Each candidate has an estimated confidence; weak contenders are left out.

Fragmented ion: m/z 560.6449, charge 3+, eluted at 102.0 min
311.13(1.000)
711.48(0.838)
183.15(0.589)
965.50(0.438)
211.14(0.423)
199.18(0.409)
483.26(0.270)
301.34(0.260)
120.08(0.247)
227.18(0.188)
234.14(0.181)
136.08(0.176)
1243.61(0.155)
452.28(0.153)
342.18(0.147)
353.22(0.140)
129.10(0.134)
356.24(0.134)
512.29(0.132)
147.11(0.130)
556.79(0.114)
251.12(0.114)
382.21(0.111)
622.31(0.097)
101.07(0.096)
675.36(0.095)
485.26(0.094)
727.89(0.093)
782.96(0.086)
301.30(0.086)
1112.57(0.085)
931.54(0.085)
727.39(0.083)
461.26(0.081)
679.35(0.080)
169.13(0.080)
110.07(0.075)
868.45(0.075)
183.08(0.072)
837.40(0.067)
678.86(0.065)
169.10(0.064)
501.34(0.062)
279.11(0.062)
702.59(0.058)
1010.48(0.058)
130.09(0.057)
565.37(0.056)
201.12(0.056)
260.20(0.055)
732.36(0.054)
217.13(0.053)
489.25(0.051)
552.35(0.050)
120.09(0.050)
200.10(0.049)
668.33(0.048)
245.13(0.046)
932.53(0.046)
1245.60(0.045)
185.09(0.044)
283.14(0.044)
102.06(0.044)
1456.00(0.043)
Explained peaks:
mz,ion
120.08,imm. F
129.10,y1-H2O+
130.09,y1-NH3+
136.08,imm. Y
147.11,y1+
199.18,a2+
227.18,b2+
234.14,y2+
342.18,PIM internal
382.21,y6-H2O++
483.26,y8++
485.26,y12+++
489.25,PIMF internal
556.79,y9++
622.31,y10++
668.33,y5+
678.86,y11++
727.39,y12++
727.89,y12++ iso1
868.45,y7+
965.50,y8+
1112.57,y9+
1243.61,y10+
Candidate: ILPIMFPSLYRN[+0.9840]SK (confidence 98%)
Mods: deamidation on N12
Formula: C79H126N18O20S
Mass error: +0.7 ppm
Matched intensity: 38%
Backbone bonds with an ion: 9 of 13
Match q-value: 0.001
Protein's organism: Mus musculus
Neutral mass: 1678.913 Da
Order not shown by the fragments: S8-L9, Y10-N12

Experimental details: Origin (species): Mus musculus. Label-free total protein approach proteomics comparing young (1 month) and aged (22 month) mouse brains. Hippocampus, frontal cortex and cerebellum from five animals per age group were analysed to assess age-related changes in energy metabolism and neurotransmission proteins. Sample details: strain: C57BL/10J; extract: SDS lysate, MED FASP LysC and trypsin digest. Peptides were produced with trypsin as the protease. Instrument: Q Exactive HF (fragmentation by HCD).